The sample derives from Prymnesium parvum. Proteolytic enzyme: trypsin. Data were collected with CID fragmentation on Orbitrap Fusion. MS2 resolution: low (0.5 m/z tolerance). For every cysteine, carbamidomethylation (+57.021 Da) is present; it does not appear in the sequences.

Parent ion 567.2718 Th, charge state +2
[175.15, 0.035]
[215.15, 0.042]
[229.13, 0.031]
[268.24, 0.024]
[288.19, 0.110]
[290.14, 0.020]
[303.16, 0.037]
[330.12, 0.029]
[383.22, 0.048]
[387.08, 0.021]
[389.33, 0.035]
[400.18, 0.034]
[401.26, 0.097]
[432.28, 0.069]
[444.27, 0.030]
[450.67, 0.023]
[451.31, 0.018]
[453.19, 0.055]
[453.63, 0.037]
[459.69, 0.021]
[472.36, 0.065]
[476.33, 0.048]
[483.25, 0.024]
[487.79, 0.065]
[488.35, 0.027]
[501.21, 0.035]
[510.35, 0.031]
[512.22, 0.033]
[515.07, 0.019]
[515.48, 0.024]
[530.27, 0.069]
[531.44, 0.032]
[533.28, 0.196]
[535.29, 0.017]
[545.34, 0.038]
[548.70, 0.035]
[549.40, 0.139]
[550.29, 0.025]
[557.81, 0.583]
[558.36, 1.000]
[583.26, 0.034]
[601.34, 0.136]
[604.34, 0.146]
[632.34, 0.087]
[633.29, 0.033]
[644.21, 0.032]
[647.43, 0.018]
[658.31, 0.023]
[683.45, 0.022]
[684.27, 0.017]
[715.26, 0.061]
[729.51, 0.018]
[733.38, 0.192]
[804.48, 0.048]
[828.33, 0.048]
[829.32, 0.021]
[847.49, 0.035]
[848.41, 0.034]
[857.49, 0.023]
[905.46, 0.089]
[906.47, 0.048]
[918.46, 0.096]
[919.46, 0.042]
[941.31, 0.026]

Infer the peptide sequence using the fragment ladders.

Precursor m/z = 567.2718, charge = 2+, neutral mass = 1132.529 Da.

From the C-terminus, the y series, with water plus one proton (19.018) as its origin:
y1 175.15: +156.13 = R
y2 290.14: +114.99 = D
y3 389.33: +99.19 = V
y4 476.33: +87.00 = S
y5 533.28: +56.95 = G
y6 604.34: +71.06 = A
y7 733.38: +129.04 = E
y8 804.48: +71.10 = A
y9 905.46: +100.98 = T
Delta mass, final y ion to intact peptide (MH+): 228.08 = a gap consistent with D + L/I, or E + V, or M + P, or N + N

We read the b series from the N-terminus, starting from a proton (1.007):
b2 229.13: +228.12 = a gap consistent with D + L/I, or E + V, or M + P, or N + N
b3 330.12: +100.99 = T
b4 401.26: +71.14 = A
b5 530.27: +129.01 = E
b6 601.34: +71.07 = A
b7 658.31: +56.97 = G

What the steps support is [gap 228.12]TAEAGSVDR; they leave the rest open.

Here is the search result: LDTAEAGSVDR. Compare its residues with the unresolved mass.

LD accounts for the 228.12 gap (calc. 228.111).
Its calculated mass is 1132.536 Da, and the precursor gives 1132.529.

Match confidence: almost certain, 99%
Annotation:
- precursor-H2O++, 558.36
- y(5), 533.28
- y(7), 733.38
- y(6), 604.34
- b(6), 601.34
- b(4), 401.26
- y(9), 905.46
- b(5), 530.27
- y(9) 13C, 906.47
- b(4)-H2O, 383.22
- y(8), 804.48
- y(4), 476.33
- y(1), 175.15
- y(3), 389.33
- b(6)-H2O, 583.26
- b(5)-H2O, 512.22
- b(5) 13C, 531.44
- b(2), 229.13
- b(3), 330.12
- b(7), 658.31
- y(2), 290.14